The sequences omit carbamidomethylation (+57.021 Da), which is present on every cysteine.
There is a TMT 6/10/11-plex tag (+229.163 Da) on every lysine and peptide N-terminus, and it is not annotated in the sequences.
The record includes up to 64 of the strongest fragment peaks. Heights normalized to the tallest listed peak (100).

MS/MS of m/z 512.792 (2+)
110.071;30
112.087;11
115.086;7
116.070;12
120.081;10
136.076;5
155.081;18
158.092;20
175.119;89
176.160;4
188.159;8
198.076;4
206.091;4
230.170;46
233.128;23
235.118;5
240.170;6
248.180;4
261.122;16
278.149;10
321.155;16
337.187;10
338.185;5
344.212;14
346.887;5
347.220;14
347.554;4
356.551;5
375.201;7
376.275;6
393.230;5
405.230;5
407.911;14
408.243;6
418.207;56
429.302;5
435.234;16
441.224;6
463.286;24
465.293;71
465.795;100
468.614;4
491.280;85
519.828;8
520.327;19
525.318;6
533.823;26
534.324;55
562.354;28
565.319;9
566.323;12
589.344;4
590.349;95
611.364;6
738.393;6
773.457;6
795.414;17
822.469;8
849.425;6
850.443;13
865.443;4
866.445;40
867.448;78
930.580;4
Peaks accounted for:
175.119	y1 +R
338.185	y2 +Y
435.234	y3 +P
738.393	y6 +GFV
344.212	b2 +GG
491.280	b3 +F
590.349	b4 +V
158.092	y1-NH3
321.155	y2-NH3
418.207	y3-NH3
463.286	a3
562.354	a4
112.087	imm R-NH3
120.081	imm F
136.076	imm Y
230.170	cleaved tag
Putative IDs:
  GGFVPYR (0.99)
PTMs: only the fixed ones
Molecular formula: C46[13C]4H74N11[15N]O11
Calculated monoisotopic mass: 1023.5705 Da
Share of listed intensity explained: 42%
Backbone bonds with an ion: 6 of 6
Neutral mass: 1023.569 Da

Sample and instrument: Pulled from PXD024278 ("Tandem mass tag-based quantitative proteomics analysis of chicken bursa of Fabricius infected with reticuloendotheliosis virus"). The biological source of the sample is Gallus gallus. The proteins underwent trypsin digestion. Spectra were acquired by HCD fragmentation; the instrument was Q Exactive Plus.